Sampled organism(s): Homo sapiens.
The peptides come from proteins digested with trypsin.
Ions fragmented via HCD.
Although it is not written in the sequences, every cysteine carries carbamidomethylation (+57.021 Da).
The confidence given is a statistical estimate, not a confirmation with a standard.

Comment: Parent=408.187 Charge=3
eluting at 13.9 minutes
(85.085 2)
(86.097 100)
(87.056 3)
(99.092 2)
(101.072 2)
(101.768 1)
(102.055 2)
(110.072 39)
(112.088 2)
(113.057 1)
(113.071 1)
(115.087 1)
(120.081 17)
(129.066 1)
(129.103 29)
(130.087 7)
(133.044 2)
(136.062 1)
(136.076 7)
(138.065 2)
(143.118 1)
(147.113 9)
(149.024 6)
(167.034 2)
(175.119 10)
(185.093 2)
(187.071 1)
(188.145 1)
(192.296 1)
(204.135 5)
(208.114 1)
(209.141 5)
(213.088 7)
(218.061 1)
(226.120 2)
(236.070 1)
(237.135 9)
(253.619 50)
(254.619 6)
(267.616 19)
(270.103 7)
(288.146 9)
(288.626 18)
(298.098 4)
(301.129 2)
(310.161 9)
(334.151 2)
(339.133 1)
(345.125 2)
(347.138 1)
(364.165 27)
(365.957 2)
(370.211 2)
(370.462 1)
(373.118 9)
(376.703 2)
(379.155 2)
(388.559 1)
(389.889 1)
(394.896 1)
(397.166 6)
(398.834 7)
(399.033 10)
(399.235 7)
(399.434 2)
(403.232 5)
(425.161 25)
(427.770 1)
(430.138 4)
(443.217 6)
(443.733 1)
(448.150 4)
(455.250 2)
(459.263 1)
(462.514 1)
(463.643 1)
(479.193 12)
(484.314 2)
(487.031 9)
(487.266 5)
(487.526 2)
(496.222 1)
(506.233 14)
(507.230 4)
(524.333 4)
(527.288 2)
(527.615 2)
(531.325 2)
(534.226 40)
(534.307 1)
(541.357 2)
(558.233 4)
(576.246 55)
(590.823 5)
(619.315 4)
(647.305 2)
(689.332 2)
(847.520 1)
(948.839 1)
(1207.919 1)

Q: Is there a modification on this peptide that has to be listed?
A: Modifications to report: none.

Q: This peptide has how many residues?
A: Number of residues: 10.

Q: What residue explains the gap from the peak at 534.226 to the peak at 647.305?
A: For a gap of 113.079, the match is leucine or isoleucine (L/I), with residue mass 113.084.

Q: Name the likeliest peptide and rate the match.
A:
1. HVCHIPDCGK [0.99]

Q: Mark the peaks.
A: 86.10 -> imm. L/I | 576.25 -> y5 | 534.23 -> b4 | 110.07 -> imm. H | 129.10 -> y1-H2O | 364.17 -> y3 | 267.62 -> b4²⁺ | 288.63 -> y5²⁺ | 506.23 -> a4 | 479.19 -> y4 | 237.14 -> b2 | 147.11 -> y1 | 373.12 -> int PDC | 270.10 -> int CH-CO | 213.09 -> int PD | 130.09 -> y1-NH3 | 397.17 -> b3 | 204.14 -> y2 | 209.14 -> a2 | 298.10 -> int CH | 619.32 -> a5 | 558.23 -> y5-H2O | 430.14 -> int PDCG | 133.04 -> imm. C(cam) | 647.31 -> b5 | 185.09 -> int PD-CO | 379.16 -> b3-H2O | 689.33 -> y6 | 347.14 -> y3-NH3 | 218.06 -> int CG

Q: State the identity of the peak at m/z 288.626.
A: For m/z 288.626, the assignment is y5²⁺: the last 5 residues (PDCGK), charge 2+.

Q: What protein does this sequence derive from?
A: Transcription factor Sp2 (SP2, Q02086), residues 525 to 534.

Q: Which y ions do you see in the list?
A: y1, y2, y3, y4, y5 and y6.

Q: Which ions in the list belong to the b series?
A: b2, b3, b4 and b5.